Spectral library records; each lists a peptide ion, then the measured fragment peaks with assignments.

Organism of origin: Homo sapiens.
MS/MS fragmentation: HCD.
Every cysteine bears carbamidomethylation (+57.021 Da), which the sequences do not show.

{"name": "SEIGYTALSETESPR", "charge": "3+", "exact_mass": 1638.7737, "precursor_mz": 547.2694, "x": [102.056, 102.092, 113.072, 120.082, 126.056, 129.103, 136.077, 154.051, 168.114, 171.078, 175.120, 185.166, 189.088, 193.099, 196.109, 199.073, 201.124, 217.083, 224.104, 233.166, 255.147, 261.162, 263.140, 272.173, 304.131, 322.140, 328.189, 342.181, 359.206, 375.170, 378.179, 394.182, 402.248, 435.768, 470.237, 475.764, 488.250, 529.313, 538.806, 549.281, 589.298, 602.367, 628.381, 633.286, 667.344, 672.335, 691.342, 700.335, 704.326, 718.342, 722.342, 743.408, 772.475, 773.475, 787.362, 805.373, 869.526, 870.528, 881.443, 886.472, 900.446, 906.473, 918.458, 989.501], "y": [19, 17, 11, 68, 13, 14, 55, 14, 19, 15, 24, 18, 65, 10, 16, 10, 9, 80, 33, 29, 19, 9, 8, 20, 18, 11, 9, 8, 59, 11, 12, 10, 11, 12, 9, 9, 40, 32, 11, 25, 78, 19, 17, 8, 11, 42, 16, 10, 16, 38, 12, 16, 8, 13, 19, 100, 23, 42, 20, 10, 9, 12, 22, 10], "label": ["Imm-E", "", "", "", "", "", "Imm-Y", "", "", "", "y1", "", "a2", "", "", "b2-H2O", "int(LS)", "b2", "", "", "y2-NH3", "", "", "y2", "int(GYT-H2O)", "int(GYT)", "", "y3-NH3", "y3", "", "", "y7-H2O^2", "", "", "y4-H2O", "", "y4", "", "", "", "y5", "", "", "b6-H2O", "", "", "", "y6-H2O", "b7-H2O", "y6", "b7", "", "", "", "y7-H2O", "y7", "", "", "", "", "y8-H2O", "", "y8", "y9"]}
Posterior probability: 99%

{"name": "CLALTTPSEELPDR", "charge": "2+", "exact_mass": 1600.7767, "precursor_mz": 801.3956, "x": [110.071, 120.080, 129.102, 133.042, 136.075, 143.081, 143.117, 171.112, 175.118, 183.112, 200.102, 215.138, 228.133, 242.149, 243.108, 244.164, 246.126, 262.149, 274.121, 285.155, 285.191, 288.202, 313.186, 314.144, 333.186, 345.158, 382.206, 387.199, 410.202, 427.226, 428.191, 458.240, 461.245, 481.249, 500.276, 529.242, 538.263, 541.282, 555.284, 560.315, 629.316, 642.320, 673.401, 783.411, 791.383, 795.371, 795.713, 903.487, 905.480, 922.417, 942.450, 974.522, 999.465, 1007.460, 1043.496, 1045.557, 1047.549, 1144.544, 1173.625, 1174.614, 1257.632, 1287.667, 1289.649, 1328.666], "y": [5, 8, 5, 7, 16, 7, 13, 9, 33, 6, 24, 6, 7, 6, 8, 5, 62, 7, 46, 7, 15, 23, 5, 5, 9, 100, 8, 12, 6, 6, 5, 9, 17, 6, 9, 7, 10, 6, 6, 11, 8, 6, 11, 7, 6, 10, 13, 30, 6, 8, 80, 47, 6, 6, 35, 37, 8, 53, 11, 10, 23, 16, 8, 23], "label": ["", "", "", "a1", "", "", "", "", "y1", "", "", "int(LT)", "", "", "", "", "a2", "", "b2", "", "", "", "", "", "", "b3", "", "y3", "", "", "", "b4", "", "", "y4", "", "", "b5-H2O", "", "", "", "b6-H2O", "", "", "", "", "", "", "", "", "y8", "", "", "", "y9", "", "", "y10", "", "", "y11", "", "", "y12"]}
Posterior probability: 99%

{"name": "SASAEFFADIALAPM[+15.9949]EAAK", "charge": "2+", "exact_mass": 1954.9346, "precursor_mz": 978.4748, "x": [101.071, 120.081, 129.102, 131.081, 136.075, 138.055, 147.112, 156.637, 159.076, 175.119, 185.163, 201.087, 201.123, 204.086, 213.160, 218.148, 228.098, 246.108, 277.118, 277.154, 288.118, 299.134, 317.147, 382.030, 390.163, 415.824, 428.176, 446.188, 452.216, 477.219, 481.209, 516.207, 541.264, 548.237, 557.360, 565.253, 575.243, 593.258, 598.322, 600.319, 662.317, 669.354, 722.312, 733.350, 782.440, 794.360, 829.990, 838.423, 846.438, 853.467, 857.283, 908.365, 916.429, 917.476, 926.388, 965.127, 994.463, 1030.556, 1145.579, 1152.608, 1216.621, 1363.670, 1510.736, 1948.287], "y": [5, 16, 5, 4, 13, 6, 13, 4, 12, 7, 5, 4, 7, 7, 4, 5, 5, 5, 4, 3, 6, 13, 4, 4, 4, 3, 14, 17, 4, 3, 4, 5, 4, 4, 4, 4, 19, 14, 37, 5, 100, 16, 6, 52, 5, 5, 6, 5, 36, 14, 5, 4, 5, 48, 5, 4, 5, 7, 19, 6, 24, 16, 5, 5], "label": ["", "Imm-F", "y1-H2O", "a2", "", "", "y1", "", "b2", "", "", "int(AE)", "y2-NH3", "", "", "y2", "b3-H2O", "b3", "int(EF)", "", "int(SAE)", "b4-H2O", "b4", "", "", "", "b5-H2O", "b5", "", "", "int(FFAD)", "", "", "y5-NH3", "", "", "b6-H2O", "b6", "y6-CH4SO", "", "y6", "y7-CH4SO", "b7-H2O", "y7", "y8-CH4SO", "", "", "", "y8", "", "", "b9-H2O", "", "y9", "b9", "", "", "y10", "y11", "", "y12", "y13", "y14", ""]}
Posterior probability: 99%

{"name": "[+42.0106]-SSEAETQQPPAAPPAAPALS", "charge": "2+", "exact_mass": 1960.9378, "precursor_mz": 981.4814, "x": [101.071, 102.055, 110.072, 120.081, 129.103, 137.116, 141.102, 169.097, 185.128, 199.072, 201.087, 201.123, 217.082, 219.134, 230.114, 240.134, 257.124, 266.150, 282.181, 283.181, 284.124, 288.119, 302.135, 309.192, 310.104, 328.114, 337.187, 341.146, 346.124, 353.218, 358.172, 387.224, 399.151, 408.226, 417.162, 434.240, 458.261, 487.213, 505.277, 528.194, 546.204, 558.254, 576.310, 590.366, 602.333, 618.361, 629.243, 645.373, 646.268, 647.255, 673.367, 705.391, 723.404, 757.302, 775.312, 794.439, 801.417, 841.460, 885.363, 886.354, 903.367, 954.541, 977.291, 1059.583], "y": [4, 5, 4, 6, 7, 10, 18, 68, 5, 9, 10, 4, 7, 14, 10, 18, 6, 24, 28, 4, 5, 5, 5, 15, 7, 18, 88, 7, 46, 6, 17, 59, 11, 11, 73, 8, 10, 5, 18, 6, 40, 4, 5, 8, 11, 19, 17, 12, 4, 31, 49, 4, 100, 11, 6, 4, 4, 9, 9, 5, 22, 12, 5, 36], "label": ["Imm-Q", "a1", "", "", "", "", "int(PA-CO)", "int(PA)", "int(AL)", "b2-H2O", "int(EA)", "y2-H2O", "b2", "y2", "int(TQ)", "int(PAA)", "int(QQ)", "int(PPA)", "int(PAL)", "", "int(AET-H2O)", "int(SEA)", "int(AET)", "", "", "b3-H2O", "int(PPAA)", "", "b3", "int(APAL)", "int(TQQ)", "y4", "b4-H2O", "int(PAAPA)", "b4", "int(PPAAP)", "y5", "int(ETQQ)", "int(PAAPPA)", "b5-H2O", "b5", "", "", "", "", "", "b6-H2O", "", "", "b6", "", "y8-H2O", "y8", "b7-H2O", "b7", "y9", "", "", "b8-H2O", "", "b8", "", "", "y12"]}
Posterior probability: 99%